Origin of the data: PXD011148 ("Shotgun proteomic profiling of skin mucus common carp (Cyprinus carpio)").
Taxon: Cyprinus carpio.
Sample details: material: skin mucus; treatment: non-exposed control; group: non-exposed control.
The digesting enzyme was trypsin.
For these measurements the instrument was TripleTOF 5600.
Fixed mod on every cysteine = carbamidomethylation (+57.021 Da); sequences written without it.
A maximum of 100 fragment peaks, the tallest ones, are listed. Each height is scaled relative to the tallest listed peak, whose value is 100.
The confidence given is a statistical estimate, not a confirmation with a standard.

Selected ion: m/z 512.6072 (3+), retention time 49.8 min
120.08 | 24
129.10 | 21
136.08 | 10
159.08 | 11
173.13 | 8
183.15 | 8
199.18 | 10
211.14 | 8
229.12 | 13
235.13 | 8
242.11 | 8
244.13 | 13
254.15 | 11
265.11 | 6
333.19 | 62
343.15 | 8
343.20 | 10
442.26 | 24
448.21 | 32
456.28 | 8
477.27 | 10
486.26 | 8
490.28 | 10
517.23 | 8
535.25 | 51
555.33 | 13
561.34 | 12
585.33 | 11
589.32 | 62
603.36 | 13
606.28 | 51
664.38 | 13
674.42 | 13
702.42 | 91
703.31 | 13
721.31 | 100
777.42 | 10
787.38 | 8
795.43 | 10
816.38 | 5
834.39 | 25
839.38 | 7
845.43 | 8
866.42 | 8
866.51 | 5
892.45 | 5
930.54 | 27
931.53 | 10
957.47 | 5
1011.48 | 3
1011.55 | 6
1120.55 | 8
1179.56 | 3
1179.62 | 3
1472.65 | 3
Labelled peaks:
| m/z | ion |
|---|---|
| 120.08 | imm F |
| 159.08 | internal-AS |
| 229.12 | internal-LD |
| 244.13 | b2 |
| 333.19 | y3 |
| 343.20 | b3 |
| 442.26 | b4 |
| 448.21 | y4 |
| 517.23 | y5-H2O |
| 535.25 | y5 |
| 561.34 | a5 |
| 589.32 | b5 |
| 606.28 | y6 |
| 674.42 | a6 |
| 702.42 | b6 |
| 703.31 | y7-H2O |
| 721.31 | y7 |
| 816.38 | y8-H2O |
| 834.39 | y8 |
| 930.54 | b8 |
Peptide candidates:
1) KDVVFLLDASDGTR | 0.99
Error: +0.4 ppm
Backbone bonds with an ion: 10 of 13
Observed mass: 1534.800 Da
Stretches of unproven order: K1-D2, G12-R14